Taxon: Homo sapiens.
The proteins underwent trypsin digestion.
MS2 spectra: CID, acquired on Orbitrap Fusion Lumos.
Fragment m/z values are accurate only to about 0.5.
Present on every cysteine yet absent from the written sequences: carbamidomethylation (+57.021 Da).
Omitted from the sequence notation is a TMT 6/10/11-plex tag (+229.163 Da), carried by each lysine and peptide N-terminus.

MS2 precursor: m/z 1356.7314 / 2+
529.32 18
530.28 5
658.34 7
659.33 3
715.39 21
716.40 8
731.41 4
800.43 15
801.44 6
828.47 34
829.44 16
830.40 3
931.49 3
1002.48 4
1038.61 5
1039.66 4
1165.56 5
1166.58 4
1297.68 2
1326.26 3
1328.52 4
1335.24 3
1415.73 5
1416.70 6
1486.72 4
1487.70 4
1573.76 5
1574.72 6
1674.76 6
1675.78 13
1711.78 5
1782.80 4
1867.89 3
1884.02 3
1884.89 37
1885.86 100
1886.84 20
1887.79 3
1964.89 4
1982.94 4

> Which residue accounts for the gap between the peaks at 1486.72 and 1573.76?
The two peaks differ by 87.04; this matches serine (S), residue mass 87.03.

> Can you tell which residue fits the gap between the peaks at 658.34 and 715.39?
The match is glycine (G): gap 57.05, residue mass 57.02.

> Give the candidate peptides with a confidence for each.
ALDEGIPITSASYYATVTLDQVR
Est. probability: 0.99
Other candidates: none close

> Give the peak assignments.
[(731.41, "y6"), (830.40, "y7"), (931.49, "y8"), (1002.48, "y9"), (1165.56, "y10"), (1328.52, "y11"), (1415.73, "y12"), (1486.72, "y13"), (1573.76, "y14"), (1674.76, "y15"), (1884.89, "y17"), (529.32, "b3"), (658.34, "b4"), (715.39, "b5"), (828.47, "b6"), (1038.61, "b8"), (1297.68, "b11"), (1867.89, "y17-NH3"), (800.43, "a6"), (530.28, "b3 isotope"), (659.33, "b4 isotope"), (716.40, "b5 isotope"), (829.44, "b6 isotope"), (1039.66, "b8 isotope"), (1166.58, "y10 isotope"), (1574.72, "y14 isotope")]

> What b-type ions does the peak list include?
b3, b4, b5, b6, b8 and b11.